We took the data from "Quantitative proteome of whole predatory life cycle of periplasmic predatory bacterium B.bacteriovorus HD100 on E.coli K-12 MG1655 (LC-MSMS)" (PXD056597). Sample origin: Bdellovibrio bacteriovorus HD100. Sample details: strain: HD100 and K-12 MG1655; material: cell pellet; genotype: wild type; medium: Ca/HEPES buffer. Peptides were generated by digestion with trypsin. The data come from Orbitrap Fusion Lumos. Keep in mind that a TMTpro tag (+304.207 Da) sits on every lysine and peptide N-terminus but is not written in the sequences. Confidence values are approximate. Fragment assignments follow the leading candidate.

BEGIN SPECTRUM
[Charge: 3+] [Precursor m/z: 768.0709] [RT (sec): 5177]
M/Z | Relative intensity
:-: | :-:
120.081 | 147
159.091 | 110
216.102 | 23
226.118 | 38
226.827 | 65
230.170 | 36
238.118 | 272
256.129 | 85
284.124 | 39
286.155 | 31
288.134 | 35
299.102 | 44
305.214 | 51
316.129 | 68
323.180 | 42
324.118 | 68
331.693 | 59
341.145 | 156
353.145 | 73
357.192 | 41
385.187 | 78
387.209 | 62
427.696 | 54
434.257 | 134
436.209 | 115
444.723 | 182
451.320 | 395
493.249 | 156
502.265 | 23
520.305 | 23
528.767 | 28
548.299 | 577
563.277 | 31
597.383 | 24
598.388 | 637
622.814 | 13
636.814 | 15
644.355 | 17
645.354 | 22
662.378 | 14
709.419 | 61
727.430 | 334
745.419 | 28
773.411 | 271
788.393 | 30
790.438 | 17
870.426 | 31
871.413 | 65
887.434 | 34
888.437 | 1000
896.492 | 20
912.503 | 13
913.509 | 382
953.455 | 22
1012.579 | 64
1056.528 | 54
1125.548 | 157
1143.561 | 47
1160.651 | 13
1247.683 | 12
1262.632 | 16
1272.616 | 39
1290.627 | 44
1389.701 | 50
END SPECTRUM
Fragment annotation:
y1 +K	451.320
y2 +F	598.388
y3 +E	727.430
y4 +W	913.509
y5 +V	1012.579
b1 +E	434.257
b2 +N	548.299
b3 +P	645.354
b4 +Q	773.411
b5 +D	888.437
b7 +PA	1056.528
b8 +S	1143.561
b9 +F	1290.627
b10 +V	1389.701
y3-H2O	709.419
b5-H2O	870.426
b5-NH3	871.413
b8-H2O	1125.548
b9-H2O	1272.616
a2	520.305
a4	745.419
a9	1262.632
internal PQ	226.118
internal PAS-H2O	238.118
internal PAS	256.129
internal DPA	284.124
internal VW	286.155
internal WE-CO	288.134
internal WE	316.129
internal PQD	341.145
internal PASFV	502.265
imm F	120.081
imm W	159.091
cleaved tag	305.214
Peptide: ENPQDPASFVWEFK
Match probability: 99%
Modified residues: only the fixed ones
Intensity explained: 80%
Observed mass: 2301.191 Da
Residues whose order the peaks leave open: P6-A7